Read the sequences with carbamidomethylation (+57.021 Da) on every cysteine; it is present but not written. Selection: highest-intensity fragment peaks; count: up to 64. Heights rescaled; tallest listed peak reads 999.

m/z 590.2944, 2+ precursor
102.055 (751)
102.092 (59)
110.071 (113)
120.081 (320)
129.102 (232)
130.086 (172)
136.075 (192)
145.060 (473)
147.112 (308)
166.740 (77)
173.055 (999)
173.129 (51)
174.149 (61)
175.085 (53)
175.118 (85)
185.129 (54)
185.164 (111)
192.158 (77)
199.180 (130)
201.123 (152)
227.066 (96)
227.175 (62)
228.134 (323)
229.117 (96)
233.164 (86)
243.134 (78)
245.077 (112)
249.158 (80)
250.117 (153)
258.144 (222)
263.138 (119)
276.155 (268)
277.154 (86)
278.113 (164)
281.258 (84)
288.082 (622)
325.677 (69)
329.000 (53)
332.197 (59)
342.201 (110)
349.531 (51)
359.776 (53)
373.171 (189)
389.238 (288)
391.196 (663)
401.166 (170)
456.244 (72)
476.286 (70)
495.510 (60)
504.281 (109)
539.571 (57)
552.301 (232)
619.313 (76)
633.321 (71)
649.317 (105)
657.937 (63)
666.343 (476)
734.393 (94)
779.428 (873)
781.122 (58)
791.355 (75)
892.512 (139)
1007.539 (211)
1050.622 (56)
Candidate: (+43.01)-EDILNYLEK
Conf.: almost certain, 99%
PTMs: carbamylation on the N-terminus | Elemental formula: C52H82N12O19 | Monoisotopic mass: 1178.5819 Da | Error: -6.5 ppm | Bonds covered: 8 of 8 | Taxon: Homo sapiens | Precursor neutral mass: 1178.574 Da | Order not fixed by the main ion series: none
Fragment assignments: 102.06 imm(E) | 129.10 y1-H2O | 130.09 y1-NH3 | 136.08 imm(Y) | 145.06 a1 | 147.11 y1 | 173.06 b1 | 199.18 int IL-CO | 201.12 int DI-CO | 227.18 int IL | 228.13 int LN | 229.12 int DI | 243.13 int LE | 249.16 int YL-CO | 250.12 int NY-CO | 258.14 y2-H2O | 276.16 y2 | 277.15 int YL | 278.11 int NY | 288.08 b2 | 342.20 int DIL | 373.17 a3 | 389.24 y3 | 391.20 int LNY | 401.17 b3 | 456.24 int DILN | 504.28 int ILNY | 552.30 y4 | 649.32 y5-NH3 | 666.34 y5 | 779.43 y6 | 791.36 b6 | 892.51 y7 | 1007.54 y8

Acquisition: organism=Homo sapiens. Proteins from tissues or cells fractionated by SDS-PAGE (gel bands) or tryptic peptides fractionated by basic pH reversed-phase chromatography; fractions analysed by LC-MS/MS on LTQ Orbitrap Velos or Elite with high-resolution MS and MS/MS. Experimental condition: clinical group: histologically normal; time: adult; material: liver; extract: basic reversed-phase peptide fractionation; method: basic reversed-phase fractionation, LTQ Orbitrap Velos; fraction: 15. The peptides result from digestion with trypsin. Precursors were fragmented using HCD.